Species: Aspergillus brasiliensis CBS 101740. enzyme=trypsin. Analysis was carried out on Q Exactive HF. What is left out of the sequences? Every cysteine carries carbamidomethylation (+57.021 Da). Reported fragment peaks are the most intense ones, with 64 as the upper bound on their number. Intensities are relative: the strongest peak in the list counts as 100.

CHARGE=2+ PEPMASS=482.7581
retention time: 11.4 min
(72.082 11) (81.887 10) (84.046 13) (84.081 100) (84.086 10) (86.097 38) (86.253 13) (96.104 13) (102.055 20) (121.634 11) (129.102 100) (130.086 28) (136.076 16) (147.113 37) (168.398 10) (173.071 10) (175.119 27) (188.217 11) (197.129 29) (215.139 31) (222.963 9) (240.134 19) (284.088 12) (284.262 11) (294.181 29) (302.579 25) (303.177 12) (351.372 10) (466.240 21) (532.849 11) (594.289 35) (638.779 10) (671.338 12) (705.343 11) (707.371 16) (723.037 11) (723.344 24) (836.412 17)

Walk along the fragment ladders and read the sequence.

For precursor m/z 482.7581 and charge 2+: neutral mass 963.502 Da.

y series, reading in from the C-terminus, initial value water plus a proton (19.018):
y1 147.113: +128.095 = K
y2 294.181: +147.068 = F
y? 594.289: +300.108 = a gap consistent with H + Y, or N + W
y? 707.371: +113.082 = L/I
y? 836.412: +129.041 = E
Spacing between the final y ion and MH+: 128.10 = K

Partial sequence: KEL[300.108]FK. L = Leu or Ile.

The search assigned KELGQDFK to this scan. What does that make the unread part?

GQD accounts for the 300.108 gap (calc. 300.107).
The whole peptide comes to 963.503 Da, against 963.502 measured.

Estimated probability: 0.99
Fragment ions: {"147.113": "y1+ +K", "294.181": "y2+ +F", "594.289": "y5+ +GQD", "707.371": "y6+ +L", "836.412": "y7+ +E", "671.338": "b6+", "129.102": "y1-H2O+", "130.086": "y1-NH3+", "240.134": "b2-H2O+", "84.046": "immonium E-H2O", "84.081": "immonium K-NH3", "86.097": "immonium L/I", "102.055": "immonium E"}